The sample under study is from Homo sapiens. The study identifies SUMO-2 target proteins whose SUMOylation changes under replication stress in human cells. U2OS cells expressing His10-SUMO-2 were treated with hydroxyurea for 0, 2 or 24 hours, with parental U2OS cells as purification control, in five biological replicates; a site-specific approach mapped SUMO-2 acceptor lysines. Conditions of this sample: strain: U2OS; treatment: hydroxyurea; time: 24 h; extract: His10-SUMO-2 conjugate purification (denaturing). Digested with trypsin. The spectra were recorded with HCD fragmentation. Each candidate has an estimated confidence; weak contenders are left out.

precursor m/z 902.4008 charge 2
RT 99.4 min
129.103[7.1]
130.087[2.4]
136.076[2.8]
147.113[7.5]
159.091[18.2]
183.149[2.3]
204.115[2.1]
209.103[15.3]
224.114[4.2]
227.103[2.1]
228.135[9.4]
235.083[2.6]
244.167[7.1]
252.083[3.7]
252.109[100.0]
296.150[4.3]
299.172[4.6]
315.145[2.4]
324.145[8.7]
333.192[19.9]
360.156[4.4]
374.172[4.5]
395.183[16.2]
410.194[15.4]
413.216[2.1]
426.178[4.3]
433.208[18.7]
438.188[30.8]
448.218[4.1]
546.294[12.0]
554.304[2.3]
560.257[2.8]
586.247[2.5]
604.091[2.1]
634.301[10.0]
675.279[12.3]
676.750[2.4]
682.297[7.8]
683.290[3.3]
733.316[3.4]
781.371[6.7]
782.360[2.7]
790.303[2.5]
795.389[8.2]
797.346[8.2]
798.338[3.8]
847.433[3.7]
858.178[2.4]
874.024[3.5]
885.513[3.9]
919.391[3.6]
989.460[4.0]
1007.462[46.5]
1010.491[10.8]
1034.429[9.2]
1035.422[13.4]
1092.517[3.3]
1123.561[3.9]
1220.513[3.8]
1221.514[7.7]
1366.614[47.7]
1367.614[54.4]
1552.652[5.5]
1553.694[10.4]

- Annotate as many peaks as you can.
  y1 +K	147.113
y2 +W	333.192
y3 +D	448.218
y4 +W	634.301
y5 +F	781.371
y7 +PE	1007.462
y10 +PFD	1366.614
b2 +[Carbamyl]-AH	252.109
b3 +W	438.188
b5 +PF	682.297
b6 +D	797.346
y1-H2O	129.103
y1-NH3	130.087
y7-H2O	989.460
a2	224.114
a3	410.194
int PE	227.103
int HW-CO	296.150
int HW	324.145
int PFD	360.156
int PEF	374.172
int PFDPE	586.247
int PEFWD	675.279
int PFDPEF	733.316
immonium W	159.091
y10 M+1	1367.614

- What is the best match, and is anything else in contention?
  [Carbamyl]-AHWPFDPEFWDWK
Estimated confidence: 99%

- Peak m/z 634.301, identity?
  The ion y4 gives the peak at m/z 634.301; it corresponds to the last 4 residues (WDWK), charge 1+.

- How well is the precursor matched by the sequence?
  The theoretical value, m/z 902.3993, yields a relative error of +1.6 ppm.

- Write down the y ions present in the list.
  y1, y2, y3, y4, y5, y7 and y10.

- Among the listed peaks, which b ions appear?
  b2, b3, b5 and b6.